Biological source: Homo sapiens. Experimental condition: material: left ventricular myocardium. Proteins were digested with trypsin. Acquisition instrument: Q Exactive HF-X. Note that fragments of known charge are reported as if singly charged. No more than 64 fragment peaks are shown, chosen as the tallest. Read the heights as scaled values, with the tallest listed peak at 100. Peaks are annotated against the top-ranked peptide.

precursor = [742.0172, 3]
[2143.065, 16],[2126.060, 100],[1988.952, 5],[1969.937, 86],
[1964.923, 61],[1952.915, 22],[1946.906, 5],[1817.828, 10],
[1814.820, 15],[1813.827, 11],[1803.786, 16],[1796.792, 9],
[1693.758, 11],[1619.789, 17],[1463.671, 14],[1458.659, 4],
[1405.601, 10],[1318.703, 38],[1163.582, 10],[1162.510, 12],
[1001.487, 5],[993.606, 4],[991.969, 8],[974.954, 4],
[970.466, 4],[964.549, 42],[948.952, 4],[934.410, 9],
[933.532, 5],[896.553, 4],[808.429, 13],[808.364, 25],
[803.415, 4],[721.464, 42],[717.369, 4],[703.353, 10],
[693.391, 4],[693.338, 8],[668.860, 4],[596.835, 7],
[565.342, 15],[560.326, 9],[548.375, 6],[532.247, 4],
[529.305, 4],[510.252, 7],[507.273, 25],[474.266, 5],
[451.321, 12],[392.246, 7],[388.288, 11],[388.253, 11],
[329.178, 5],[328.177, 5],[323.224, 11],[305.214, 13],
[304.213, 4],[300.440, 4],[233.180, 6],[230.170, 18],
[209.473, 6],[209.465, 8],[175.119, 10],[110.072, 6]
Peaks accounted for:
mz,ion
451.321,y1 +K[TMTpro]
304.213,y2²⁺ +R
721.464,y3 +N
964.549,y5 +QD
596.835,y7²⁺ +LD
392.246,b1 +[TMTpro]-S
507.273,b2 +D
693.338,b4 +GE
808.364,b5 +D
474.266,y5-NH3²⁺
1318.703,y9-H3PO4
717.369,y10-H3PO4²⁺
1619.789,y12-H3PO4
934.410,b7-H3PO4
1162.510,b9-H3PO4
1405.601,b11-H3PO4
305.214,cleaved tag
Potential peptides:
1. [TMTpro]-SDGEDGS[Phospho]LDQDNRK[TMTpro], near certain, 99%
Elemental formula: C74[13C]14H145N22[15N]4O38P
Calculated mass: 2223.0302 Da
Precursor mass error: -0.2 ppm
Backbone bonds with an ion: 9 of 13
Protein's organism: Homo sapiens
Observed mass: 2223.030 Da
Order not fixed by the main ion series: G3-E4, G6-S7, L8-D9, Q10-D11